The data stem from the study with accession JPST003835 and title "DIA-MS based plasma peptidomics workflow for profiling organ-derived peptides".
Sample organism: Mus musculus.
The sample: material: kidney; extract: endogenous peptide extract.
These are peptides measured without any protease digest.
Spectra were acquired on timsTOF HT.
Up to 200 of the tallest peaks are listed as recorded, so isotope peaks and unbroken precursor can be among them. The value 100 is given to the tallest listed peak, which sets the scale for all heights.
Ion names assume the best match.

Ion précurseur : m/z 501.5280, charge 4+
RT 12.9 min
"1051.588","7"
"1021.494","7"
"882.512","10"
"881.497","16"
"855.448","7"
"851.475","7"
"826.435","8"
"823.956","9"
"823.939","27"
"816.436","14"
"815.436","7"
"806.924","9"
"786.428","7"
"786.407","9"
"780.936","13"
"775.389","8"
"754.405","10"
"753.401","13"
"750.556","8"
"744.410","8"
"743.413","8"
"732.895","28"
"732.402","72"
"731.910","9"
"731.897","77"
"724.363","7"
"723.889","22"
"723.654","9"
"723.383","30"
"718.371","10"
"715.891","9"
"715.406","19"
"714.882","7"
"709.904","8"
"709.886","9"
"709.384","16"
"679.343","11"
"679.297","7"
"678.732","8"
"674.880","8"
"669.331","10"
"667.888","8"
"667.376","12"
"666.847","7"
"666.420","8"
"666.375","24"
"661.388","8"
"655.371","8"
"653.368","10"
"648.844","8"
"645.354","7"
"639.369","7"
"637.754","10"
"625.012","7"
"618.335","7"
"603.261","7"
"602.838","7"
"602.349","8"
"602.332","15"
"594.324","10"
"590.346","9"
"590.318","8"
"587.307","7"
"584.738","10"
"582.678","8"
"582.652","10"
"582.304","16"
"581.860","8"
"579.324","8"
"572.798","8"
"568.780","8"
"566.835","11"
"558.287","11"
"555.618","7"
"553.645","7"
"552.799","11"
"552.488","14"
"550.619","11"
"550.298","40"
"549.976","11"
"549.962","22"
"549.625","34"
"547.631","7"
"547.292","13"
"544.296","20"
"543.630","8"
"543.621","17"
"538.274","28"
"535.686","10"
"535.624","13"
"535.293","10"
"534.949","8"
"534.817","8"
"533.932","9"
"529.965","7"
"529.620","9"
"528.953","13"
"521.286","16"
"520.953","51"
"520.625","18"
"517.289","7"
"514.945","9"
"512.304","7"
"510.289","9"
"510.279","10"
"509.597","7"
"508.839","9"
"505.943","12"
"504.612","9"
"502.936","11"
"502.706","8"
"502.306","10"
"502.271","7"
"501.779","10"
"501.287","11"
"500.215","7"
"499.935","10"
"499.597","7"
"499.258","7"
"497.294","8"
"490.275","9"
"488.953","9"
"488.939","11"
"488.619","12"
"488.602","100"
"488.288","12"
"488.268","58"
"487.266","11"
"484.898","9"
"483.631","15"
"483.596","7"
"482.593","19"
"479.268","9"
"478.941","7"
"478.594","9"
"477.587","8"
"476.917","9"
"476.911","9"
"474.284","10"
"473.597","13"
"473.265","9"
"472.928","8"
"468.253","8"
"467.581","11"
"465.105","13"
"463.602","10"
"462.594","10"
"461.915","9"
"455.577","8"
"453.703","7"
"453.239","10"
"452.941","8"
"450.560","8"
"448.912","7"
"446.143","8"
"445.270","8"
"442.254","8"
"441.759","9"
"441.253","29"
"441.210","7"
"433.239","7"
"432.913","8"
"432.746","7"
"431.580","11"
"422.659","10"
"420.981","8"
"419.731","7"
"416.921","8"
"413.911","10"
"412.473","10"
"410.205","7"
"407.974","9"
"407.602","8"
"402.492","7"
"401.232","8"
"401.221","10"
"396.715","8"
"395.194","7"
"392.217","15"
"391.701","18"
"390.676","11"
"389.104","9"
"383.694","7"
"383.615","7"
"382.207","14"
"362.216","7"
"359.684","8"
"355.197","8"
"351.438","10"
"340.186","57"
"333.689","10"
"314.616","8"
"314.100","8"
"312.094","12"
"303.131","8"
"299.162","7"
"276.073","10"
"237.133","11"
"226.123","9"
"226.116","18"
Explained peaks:
| m/z | ion |
|---|---|
| 333.689 | b5++ |
| 340.186 | y3-NH3 |
| 410.205 | internal-PSPQ |
| 441.253 | b7++ |
| 468.253 | internal-PKANG |
| 488.268 | b13+++ |
| 488.602 | b13+++ isotope |
| 488.939 | b13+++ 2nd isotope |
| 510.279 | a4 |
| 538.274 | b4 |
| 549.625 | b15+++ |
| 549.962 | b15+++ isotope |
| 550.298 | b15+++ 2nd isotope |
| 666.375 | b5 |
| 667.376 | b5 isotope |
| 674.880 | b12++ |
| 723.383 | b13-NH3++ |
| 723.889 | b13-NH3++ isotope |
| 731.897 | b13++ |
| 732.402 | b13++ isotope |
| 753.401 | b6 |
| 754.405 | b6 isotope |
| 823.939 | b15++ |
| 881.497 | b7 |
Interpretation: RFSFKSKPKANGNPSPQL
Assignment confidence: 90%
Competing matches: none in contention
Precursor mass error: +4.0 ppm
Bonds covered: 7 of 17
Neutral mass: 2002.083 Da